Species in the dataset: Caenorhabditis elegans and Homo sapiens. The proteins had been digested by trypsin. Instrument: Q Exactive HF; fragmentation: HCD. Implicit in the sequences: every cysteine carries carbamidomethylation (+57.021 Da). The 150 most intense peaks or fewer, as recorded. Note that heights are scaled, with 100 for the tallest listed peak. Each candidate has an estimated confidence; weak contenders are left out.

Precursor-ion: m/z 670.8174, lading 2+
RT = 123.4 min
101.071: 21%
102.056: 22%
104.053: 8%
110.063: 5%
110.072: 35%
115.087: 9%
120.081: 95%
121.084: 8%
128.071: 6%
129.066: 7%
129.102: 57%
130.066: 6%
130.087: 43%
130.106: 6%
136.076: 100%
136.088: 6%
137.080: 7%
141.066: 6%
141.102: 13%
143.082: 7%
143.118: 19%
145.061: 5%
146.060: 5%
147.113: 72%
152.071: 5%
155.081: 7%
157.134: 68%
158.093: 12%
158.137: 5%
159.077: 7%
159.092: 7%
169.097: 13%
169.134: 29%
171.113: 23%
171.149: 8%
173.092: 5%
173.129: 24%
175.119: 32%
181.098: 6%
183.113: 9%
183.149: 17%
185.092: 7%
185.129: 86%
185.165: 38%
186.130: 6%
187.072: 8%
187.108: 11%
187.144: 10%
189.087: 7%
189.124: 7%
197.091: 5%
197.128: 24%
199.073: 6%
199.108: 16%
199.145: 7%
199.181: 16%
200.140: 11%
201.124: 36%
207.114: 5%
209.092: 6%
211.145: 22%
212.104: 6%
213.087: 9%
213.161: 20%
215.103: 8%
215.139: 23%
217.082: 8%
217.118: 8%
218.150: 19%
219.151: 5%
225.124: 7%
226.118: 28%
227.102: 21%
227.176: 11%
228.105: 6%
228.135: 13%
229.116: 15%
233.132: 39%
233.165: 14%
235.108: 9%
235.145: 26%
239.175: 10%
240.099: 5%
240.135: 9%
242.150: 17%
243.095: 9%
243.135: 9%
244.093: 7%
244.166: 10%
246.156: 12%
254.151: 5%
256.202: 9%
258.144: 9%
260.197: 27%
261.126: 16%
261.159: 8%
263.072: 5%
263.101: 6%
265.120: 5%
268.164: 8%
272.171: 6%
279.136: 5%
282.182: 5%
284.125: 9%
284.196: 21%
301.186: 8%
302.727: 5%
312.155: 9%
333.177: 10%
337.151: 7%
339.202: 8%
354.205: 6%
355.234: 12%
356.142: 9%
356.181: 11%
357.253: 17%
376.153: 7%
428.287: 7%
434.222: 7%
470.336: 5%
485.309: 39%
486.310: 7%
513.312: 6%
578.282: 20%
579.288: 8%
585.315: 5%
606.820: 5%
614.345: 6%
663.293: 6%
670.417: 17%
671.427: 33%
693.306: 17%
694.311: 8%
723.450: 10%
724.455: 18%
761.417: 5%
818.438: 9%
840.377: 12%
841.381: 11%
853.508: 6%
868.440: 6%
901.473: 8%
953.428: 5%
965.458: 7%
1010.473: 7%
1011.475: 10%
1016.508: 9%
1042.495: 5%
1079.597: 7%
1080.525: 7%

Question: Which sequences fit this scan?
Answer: M[Oxidation]LDM[Oxidation]GFEPQIK [high, 99%]

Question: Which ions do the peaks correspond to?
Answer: imm. Q = 101.071, imm. E = 102.056, imm. M = 104.053, imm. F = 120.081, imm. F M+1 = 121.084, y1-H2O = 129.102, y1-NH3 = 130.087, y1-H2O M+1 = 130.106, y1 = 147.113, b2-CH4SO = 197.128, a2 = 233.132, y2 = 260.197, b2 = 261.126, b3-CH4SO = 312.155, internal-PQI = 339.202, b3 = 376.153, y4 = 485.309, y4 M+1 = 486.310, y5 = 614.345, y6 = 761.417, y7 = 818.438, y8-CH4SO = 901.473, y9-CH4SO = 1016.508

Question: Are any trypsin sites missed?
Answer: No.

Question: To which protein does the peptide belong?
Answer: RNA helicase (ddx-17, Q9XUW5, Caenorhabditis elegans), residues 288 to 298.